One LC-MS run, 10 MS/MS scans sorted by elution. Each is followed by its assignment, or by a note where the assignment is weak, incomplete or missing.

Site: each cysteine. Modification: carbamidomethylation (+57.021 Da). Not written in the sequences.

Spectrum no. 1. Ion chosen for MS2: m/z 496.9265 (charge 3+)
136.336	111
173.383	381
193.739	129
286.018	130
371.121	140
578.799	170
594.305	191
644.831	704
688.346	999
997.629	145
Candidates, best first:
1) LSTNEGRVEQVEK | 90%
Mass error: -0.2 ppm
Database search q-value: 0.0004
Protein: Succinyl-CoA:(R)-benzylsuccinate CoA-transferase subunit BbsF (bbsF1, A0A0D8FV37)
Residues: 277-289
Neutral mass: 1487.758 Da
Peak labels:
594.305: y10(2+)
644.831: y11(2+) +T
688.346: y12(2+) +S

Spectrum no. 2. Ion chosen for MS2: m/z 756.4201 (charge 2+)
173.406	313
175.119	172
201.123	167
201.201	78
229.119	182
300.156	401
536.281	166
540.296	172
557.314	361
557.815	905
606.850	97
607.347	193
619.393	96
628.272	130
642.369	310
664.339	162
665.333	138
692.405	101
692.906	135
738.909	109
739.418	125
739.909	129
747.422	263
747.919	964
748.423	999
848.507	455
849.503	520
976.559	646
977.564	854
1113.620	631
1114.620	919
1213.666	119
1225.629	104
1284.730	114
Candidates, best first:
1) EVAVHQTQAFLLR | 99%
Mass error: +0.0 ppm
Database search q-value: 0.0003
Protein: histidine kinase (cssS, A0A0D8FSL2)
Residues: 40-52
Neutral mass: 1510.826 Da
Peak labels:
175.119: y1 +R
619.393: y5
848.507: y7 +TQ
976.559: y8 +Q
1113.620: y9 +H
557.314: y9(2+)
606.850: y10(2+) +V
642.369: y11(2+) +A
229.119: b2 +EV
300.156: b3 +A
536.281: b5 +VH
664.339: b6 +Q
201.123: a2
747.422: precursor-H2O(2+)
747.919: precursor-NH3(2+)
748.423: precursor-NH3(2+) iso1

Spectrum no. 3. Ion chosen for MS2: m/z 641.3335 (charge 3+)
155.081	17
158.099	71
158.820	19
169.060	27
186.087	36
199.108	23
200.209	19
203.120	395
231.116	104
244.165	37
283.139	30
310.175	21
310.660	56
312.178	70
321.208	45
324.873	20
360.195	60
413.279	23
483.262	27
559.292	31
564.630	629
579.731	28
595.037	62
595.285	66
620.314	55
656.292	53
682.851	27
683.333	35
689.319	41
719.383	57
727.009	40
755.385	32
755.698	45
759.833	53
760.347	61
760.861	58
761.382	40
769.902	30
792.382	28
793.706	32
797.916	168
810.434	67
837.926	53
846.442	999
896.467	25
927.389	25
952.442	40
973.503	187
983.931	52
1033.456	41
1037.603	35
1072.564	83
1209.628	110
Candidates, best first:
1) MVPGQTVHVYGQTLTYK | 90%
Mass error: +1.0 ppm
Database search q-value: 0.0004
Protein: Cytochrome c-type biogenesis protein CcmF (ccmF, A0A0D8FSX0)
Residues: 520-536
Neutral mass: 1920.979 Da
Peak labels:
310.175: y2 +YK
810.434: y7
973.503: y8 +Y
1072.564: y9 +V
1209.628: y10 +H
797.916: y14(2+)
846.442: y15(2+) +P
564.630: y15(3+)
231.116: b2 +MV
837.926: y15-NH3(2+)
203.120: a2
155.081: int PG
186.087: int GQ
283.139: int PGQ
620.314: int PGQTVH

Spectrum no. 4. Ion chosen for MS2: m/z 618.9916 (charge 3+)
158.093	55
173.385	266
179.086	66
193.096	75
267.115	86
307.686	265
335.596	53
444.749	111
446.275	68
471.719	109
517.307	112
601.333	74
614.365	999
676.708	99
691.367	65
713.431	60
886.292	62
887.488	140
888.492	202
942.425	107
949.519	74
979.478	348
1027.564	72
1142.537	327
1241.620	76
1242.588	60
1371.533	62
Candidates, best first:
1) GYLSSKEDVYVPASLAR | 90%
Mass error: +0.3 ppm
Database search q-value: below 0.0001
Protein: Transcription termination factor Rho (rho, A0A0D8FWA6)
Residues: 242-258
Neutral mass: 1853.953 Da
Peak labels:
446.275: y4
517.307: y5 +A
614.365: y6 +P
307.686: y6(2+)
713.431: y7 +V
979.478: b9
1142.537: b10 +Y
1241.620: b11 +V
158.093: y1-NH3
193.096: a2

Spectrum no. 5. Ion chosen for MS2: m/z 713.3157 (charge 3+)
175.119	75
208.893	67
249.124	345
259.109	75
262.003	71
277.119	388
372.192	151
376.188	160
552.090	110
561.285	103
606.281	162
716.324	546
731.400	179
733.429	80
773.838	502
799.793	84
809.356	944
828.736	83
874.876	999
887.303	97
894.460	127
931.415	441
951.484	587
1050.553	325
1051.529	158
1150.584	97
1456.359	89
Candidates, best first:
1) EFIMADGYSFDVDRDAMR | 90%
Mass error: +0.4 ppm
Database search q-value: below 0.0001
Protein: Proline--tRNA ligase (proS, A0A0D8FWE4)
Residues: 153-170
Neutral mass: 2136.925 Da
Peak labels:
175.119: y1 +R
606.281: y10(2+)
716.324: y12(2+) +GY
773.838: y13(2+) +D
809.356: y14(2+) +A
874.876: y15(2+) +M
931.415: y16(2+) +I
277.119: b2 +EF
259.109: b2-H2O
372.192: b3-H2O
249.124: a2
Likely co-fragmented peptide: EFVVGYGLDVAEK (2+), giving b3 376.188, y7 731.400, y8 894.460, y9 951.484, y10 1050.553, b11 1150.584

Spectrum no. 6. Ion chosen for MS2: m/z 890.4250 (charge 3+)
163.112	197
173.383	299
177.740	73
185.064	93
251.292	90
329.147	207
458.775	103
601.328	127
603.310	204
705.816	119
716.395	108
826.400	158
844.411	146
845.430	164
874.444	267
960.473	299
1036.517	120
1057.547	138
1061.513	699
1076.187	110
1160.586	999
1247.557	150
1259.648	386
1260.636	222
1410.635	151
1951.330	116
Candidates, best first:
1) AEQLSDSIAAM[Oxidation]NYVVTDELDAELR | 90%
Mass error: -0.2 ppm
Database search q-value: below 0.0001
Protein: L-glyceraldehyde 3-phosphate reductase (gpr3, A0A0D8FSN1)
Residues: 296-319
Neutral mass: 2668.253 Da
Peak labels:
603.310: y5
716.395: y6 +L
845.430: y7 +E
960.473: y8 +D
1061.513: y9 +T
1160.586: y10 +V
1259.648: y11 +V
329.147: b3 +AEQ
844.411: b8
1247.557: b12
1410.635: b13 +Y
826.400: b8-H2O

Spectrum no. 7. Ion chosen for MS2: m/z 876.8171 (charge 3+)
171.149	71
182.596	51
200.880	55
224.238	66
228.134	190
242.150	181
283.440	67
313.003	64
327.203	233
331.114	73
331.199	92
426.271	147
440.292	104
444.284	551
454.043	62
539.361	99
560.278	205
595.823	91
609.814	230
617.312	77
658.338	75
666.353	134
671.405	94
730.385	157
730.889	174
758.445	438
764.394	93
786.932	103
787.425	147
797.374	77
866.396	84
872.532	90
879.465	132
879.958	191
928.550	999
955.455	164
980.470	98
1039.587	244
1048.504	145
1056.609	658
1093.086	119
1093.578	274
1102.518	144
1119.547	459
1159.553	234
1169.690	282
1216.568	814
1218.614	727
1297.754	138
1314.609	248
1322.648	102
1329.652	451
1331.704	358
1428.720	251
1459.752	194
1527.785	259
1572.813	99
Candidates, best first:
1) VVGTDPNHDIAVLQIQGLSNLPTVK | 90%
Mass error: +0.5 ppm
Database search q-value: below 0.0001
Protein: Putative serine protease HtrA (htrA, A0A0D8FYJ5)
Residues: 272-296
Neutral mass: 2627.429 Da
Peak labels:
444.284: y4
671.405: y6 +NL
758.445: y7 +S
928.550: y9 +GL
1056.609: y10 +Q
1169.690: y11 +I
1297.754: y12 +Q
1048.504: b10
1119.547: b11 +A
560.278: b11(2+)
1218.614: b12 +V
609.814: b12(2+)
1331.704: b13 +L
666.353: b13(2+)
1459.752: b14 +Q
730.385: b14(2+)
786.932: b15(2+) +I
879.465: b17(2+) +QG
1093.086: b21(2+)
426.271: y4-H2O
539.361: y5-H2O
327.203: y6-H2O(2+)
1039.587: y10-NH3
1102.518: b11-NH3
171.149: a2
228.134: int NL
242.150: int LQ
730.889: b14(2+) iso1
1093.578: b21(2+) iso1

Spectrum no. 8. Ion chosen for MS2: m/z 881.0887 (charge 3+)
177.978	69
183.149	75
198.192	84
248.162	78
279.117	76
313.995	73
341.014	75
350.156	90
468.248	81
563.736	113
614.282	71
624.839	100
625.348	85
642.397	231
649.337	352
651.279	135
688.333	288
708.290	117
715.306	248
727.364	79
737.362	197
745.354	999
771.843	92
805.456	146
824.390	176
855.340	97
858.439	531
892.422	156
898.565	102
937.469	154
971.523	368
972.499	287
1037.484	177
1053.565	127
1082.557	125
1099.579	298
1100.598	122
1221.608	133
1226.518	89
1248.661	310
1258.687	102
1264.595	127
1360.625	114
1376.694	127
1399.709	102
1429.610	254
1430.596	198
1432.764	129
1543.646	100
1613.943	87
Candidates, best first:
1) MFASDVGM[Oxidation]STTVDALQLLGGYGYTK | 99%
Mass error: -0.3 ppm
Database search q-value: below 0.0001
Protein: Acyl-CoA dehydrogenase (acdA3, A0A0D8FWK1)
Residues: 342-366
Neutral mass: 2640.244 Da
Peak labels:
248.162: y2 +TK
468.248: y4 +GY
688.333: y6 +GY
745.354: y7 +G
858.439: y8 +L
971.523: y9 +L
1099.579: y10 +Q
279.117: b2 +MF
350.156: b3 +A
651.279: b6 +SDV
855.340: b8 +GM[Oxidation]
1429.610: b14
614.282: y5-NH3
1082.557: y10-NH3

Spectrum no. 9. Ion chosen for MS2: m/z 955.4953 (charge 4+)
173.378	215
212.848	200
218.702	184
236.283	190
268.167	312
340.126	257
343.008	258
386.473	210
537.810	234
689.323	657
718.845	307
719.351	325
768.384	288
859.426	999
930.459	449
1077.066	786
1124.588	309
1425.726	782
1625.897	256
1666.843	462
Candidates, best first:
1) VAAEVAAGQQAGNDATVIPAVIFAEPEVAVAGLGEQEAR | 60%
Neutral mass: 3817.952 Da
Peak labels:
689.323: y6
859.426: y8 +GL
930.459: y9 +A
1425.726: y14
1077.066: y21(2+)
1666.843: b18
1124.588: y22-H2O(2+)
268.167: int PAV

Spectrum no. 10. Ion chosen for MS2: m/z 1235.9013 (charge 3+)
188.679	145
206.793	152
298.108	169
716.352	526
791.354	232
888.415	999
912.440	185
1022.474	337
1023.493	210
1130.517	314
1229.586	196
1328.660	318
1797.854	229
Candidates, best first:
1) QSFLSGCELPFDAIVDCYGAFVVNQPPSESPM[Oxidation]K | 60%
Neutral mass: 3704.682 Da
Peak labels:
791.354: y7
888.415: y8 +P
1130.517: y10 +NQ
1229.586: y11 +V
1328.660: y12 +V
1022.474: b9

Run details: The sample was sourced from Ferrimicrobium acidiphilum DSM 19497. Conditions of this sample: strain: DSM 19497; material: cells. Protease used: trypsin. The mass spectrometer used was Orbitrap Fusion, with HCD as the fragmentation method.